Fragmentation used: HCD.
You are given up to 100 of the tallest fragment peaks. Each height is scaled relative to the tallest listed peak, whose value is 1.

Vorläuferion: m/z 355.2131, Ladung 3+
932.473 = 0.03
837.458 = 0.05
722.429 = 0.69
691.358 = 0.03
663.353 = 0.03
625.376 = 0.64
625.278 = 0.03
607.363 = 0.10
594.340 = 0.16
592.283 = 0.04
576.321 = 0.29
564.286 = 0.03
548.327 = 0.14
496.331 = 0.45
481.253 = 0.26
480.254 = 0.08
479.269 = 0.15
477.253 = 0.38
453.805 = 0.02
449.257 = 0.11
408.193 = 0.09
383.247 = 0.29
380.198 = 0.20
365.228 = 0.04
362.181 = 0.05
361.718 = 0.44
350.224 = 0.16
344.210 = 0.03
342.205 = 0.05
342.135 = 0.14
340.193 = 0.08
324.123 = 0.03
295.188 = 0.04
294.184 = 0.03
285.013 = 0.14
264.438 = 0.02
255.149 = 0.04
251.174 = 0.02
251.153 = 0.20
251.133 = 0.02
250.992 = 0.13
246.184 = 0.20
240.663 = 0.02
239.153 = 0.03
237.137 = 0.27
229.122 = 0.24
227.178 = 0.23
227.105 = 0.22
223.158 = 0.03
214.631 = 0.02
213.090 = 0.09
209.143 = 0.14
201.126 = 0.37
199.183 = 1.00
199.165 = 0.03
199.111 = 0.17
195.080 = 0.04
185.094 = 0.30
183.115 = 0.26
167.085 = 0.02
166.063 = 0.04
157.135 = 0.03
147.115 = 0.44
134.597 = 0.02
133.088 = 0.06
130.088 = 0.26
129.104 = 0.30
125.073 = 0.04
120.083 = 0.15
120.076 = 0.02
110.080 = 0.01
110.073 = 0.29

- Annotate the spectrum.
  147.115 (y1 +K) | 246.184 (y2 +V) | 383.247 (y3 +H) | 496.331 (y4 +L) | 625.376 (y5 +E) | 722.429 (y6 +P) | 361.718 (y6^2) | 837.458 (y7 +D) | 227.178 (b2 +LL) | 342.205 (b3 +D) | 129.104 (y1-H2O) | 130.088 (y1-NH3) | 607.363 (y5-H2O) | 199.183 (a2) | 185.094 (int. DP-CO) | 199.111 (int. PE-CO) | 201.126 (int. LD-CO) | 209.143 (int. HV-CO) | 213.090 (int. DP) | 223.158 (int. LH-CO) | 227.105 (int. PE) | 229.122 (int. LD) | 237.137 (int. HV) | 251.153 (int. LH) | 324.123 (int. DPE-H2O) | 340.193 (int. PEL) | 342.135 (int. DPE) | 350.224 (int. LHV) | 380.198 (int. ELH) | 477.253 (int. PELH) | 479.269 (int. ELHV) | 576.321 (int. PELHV) | 110.073 (immonium H)

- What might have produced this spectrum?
    LLDPELHVK 0.99

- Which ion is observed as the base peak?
  m/z 199.183 represents a2, namely the first 2 residues (LL), charge 1+, minus CO.

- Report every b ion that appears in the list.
  b2 and b3.

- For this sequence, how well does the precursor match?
  theoretical_mz=355.2097; error=+9.5 ppm.